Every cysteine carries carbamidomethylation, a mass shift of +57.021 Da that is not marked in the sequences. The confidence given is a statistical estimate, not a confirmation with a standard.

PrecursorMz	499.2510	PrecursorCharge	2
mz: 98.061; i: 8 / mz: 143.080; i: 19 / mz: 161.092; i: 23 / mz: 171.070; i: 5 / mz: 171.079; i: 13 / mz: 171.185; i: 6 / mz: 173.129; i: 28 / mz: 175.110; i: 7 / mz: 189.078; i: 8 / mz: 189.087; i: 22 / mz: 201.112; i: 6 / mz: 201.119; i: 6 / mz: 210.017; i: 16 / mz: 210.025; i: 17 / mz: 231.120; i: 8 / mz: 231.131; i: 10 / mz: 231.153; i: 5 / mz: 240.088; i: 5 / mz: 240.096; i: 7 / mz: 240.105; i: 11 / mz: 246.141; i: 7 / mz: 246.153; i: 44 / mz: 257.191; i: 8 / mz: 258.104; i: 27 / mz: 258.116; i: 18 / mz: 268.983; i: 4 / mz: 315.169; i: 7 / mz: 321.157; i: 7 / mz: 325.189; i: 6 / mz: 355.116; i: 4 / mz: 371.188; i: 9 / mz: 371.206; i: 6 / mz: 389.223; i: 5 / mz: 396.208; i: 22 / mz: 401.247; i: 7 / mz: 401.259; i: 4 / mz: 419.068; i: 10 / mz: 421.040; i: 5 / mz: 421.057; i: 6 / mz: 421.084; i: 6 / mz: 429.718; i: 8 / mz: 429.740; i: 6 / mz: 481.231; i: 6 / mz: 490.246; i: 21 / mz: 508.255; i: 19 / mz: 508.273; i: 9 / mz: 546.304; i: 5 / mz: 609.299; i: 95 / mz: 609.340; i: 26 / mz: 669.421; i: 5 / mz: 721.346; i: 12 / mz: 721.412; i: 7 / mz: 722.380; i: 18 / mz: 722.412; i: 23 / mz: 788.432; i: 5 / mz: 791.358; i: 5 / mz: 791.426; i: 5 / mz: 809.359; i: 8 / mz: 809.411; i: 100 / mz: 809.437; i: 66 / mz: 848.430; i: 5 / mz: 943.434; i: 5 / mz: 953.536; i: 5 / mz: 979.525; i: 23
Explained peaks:
- a2, 161.09
- b2-H2O, 171.08
- b2, 189.09
- y2, 246.15
- b3-H2O, 258.10
- b4-H2O, 371.19
- y7-H2O++, 396.21
- b5, 490.25
- y4, 508.26
- y5, 609.30
- y6, 722.38
- y7, 809.41
Candidates:
1. STSLTFDAR [99%]
Modified residues: none
Molecular formula: C42H68N12O16
Precursor mass error: -0.2 ppm
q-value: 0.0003
Source protein: Peptidase S8 and S53, subtilisin, kexin, sedolisin (SGL43_05262, A0ABM9H3L1)
Position in protein: 706-714
Stretches of unproven order: S1-T2, F6-D7, A8-R9

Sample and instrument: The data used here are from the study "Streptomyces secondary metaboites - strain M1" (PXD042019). Sample origin: Streptomyces globisporus. Sample conditions: strain: M1 (rhizosphere isolate); material: mycelium (intracellular proteins); time: 3 days; extract: tryptic/Lys-C peptides of TCA-precipitated protein. The enzyme used for digestion was trypsin. The instrument was TripleTOF 5600.